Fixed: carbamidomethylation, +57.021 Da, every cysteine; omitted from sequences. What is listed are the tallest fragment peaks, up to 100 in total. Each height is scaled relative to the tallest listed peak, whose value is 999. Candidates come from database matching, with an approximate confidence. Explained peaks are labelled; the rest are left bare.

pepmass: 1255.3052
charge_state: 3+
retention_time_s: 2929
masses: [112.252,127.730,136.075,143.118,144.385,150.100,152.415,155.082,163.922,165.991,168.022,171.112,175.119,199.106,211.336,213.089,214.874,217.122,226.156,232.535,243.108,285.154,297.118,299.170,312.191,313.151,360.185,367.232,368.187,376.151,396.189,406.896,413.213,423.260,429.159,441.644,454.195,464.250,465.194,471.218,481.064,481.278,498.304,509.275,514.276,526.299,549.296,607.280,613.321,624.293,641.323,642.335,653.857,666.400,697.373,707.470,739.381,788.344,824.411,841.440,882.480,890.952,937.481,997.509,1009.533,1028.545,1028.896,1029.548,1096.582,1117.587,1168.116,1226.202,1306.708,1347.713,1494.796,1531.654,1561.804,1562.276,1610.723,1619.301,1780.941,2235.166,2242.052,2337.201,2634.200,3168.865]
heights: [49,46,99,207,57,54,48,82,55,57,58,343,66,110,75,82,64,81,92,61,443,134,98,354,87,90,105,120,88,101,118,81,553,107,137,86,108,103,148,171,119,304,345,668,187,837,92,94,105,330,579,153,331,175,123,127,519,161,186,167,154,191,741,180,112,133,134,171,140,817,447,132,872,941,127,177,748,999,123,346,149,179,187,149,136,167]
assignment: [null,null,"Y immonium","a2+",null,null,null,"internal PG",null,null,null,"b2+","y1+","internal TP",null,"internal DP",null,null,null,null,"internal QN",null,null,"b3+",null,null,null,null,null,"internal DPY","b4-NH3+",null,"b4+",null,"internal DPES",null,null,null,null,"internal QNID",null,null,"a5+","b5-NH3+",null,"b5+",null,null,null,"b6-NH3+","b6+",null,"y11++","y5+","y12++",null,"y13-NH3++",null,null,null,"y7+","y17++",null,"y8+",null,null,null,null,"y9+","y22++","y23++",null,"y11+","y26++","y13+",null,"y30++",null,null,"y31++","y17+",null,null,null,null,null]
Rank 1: GIQNIDPESDPYVTPGSVLGGTATSPIVDTDHQLLR at M+1, 0.90
Mods: none | Formula: C163H260N44O58 | Monoisotopic mass: 3761.8748 Da | Bond coverage: 17 of 35 | From protein: Trinucleotide repeat-containing gene 6B protein (TNRC6B, Q9UPQ9) | Location: 1488-1523 | Taxon: Homo sapiens | Order taken from the database: G1-I2, P7-D10, P11-V13, P15-L19, G20-A23, P26-I27, T30-D31, H32-L35

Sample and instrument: Sample species: Homo sapiens. Digest: trypsin. Acquired with HCD fragmentation.